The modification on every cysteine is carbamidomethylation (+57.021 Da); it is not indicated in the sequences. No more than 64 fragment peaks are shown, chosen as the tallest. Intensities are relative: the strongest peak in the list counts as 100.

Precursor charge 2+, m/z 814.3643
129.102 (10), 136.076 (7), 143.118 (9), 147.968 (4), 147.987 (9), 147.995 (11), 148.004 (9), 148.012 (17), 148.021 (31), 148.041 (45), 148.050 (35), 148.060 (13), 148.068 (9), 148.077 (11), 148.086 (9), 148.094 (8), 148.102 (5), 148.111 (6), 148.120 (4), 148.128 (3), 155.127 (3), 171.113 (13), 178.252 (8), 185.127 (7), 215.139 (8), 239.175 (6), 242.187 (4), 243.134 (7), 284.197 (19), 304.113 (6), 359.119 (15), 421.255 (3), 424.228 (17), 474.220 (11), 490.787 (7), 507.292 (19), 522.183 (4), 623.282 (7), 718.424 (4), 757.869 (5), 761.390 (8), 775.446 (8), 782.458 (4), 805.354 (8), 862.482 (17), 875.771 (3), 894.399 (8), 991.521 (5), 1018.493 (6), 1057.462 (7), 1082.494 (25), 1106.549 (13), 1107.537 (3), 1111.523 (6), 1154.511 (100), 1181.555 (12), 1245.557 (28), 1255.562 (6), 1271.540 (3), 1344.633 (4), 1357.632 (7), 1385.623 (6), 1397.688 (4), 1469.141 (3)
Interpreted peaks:
m/z 155.127: y1
m/z 894.399: y8
m/z 1057.462: y9
m/z 1154.511: y10
m/z 1255.562: y11
m/z 171.113: b2
m/z 474.220: b5
m/z 143.118: a2
m/z 805.354: precursor-H2O++
m/z 304.113: internal SDT
m/z 136.076: Y immonium
Peptide: GLSDTPYDSSASYEK[Label:13C(6)15N(2)]
Est. probability: 0.80
Observed mass: 1626.714 Da

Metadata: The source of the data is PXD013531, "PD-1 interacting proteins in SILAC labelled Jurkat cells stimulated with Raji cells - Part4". Sample species: Homo sapiens. Recorded for this sample: strain: Jurkat T cells with heavy-labelled Raji B cells; material: PD-1-OST affinity-purified complexes from cell lysate; extract: Strep-Tactin affinity purification. Protein cleavage by trypsin. For these measurements the instrument was Orbitrap Fusion Lumos. Processing: isotope clusters collapsed and converted to charge 1; other peaks left as measured.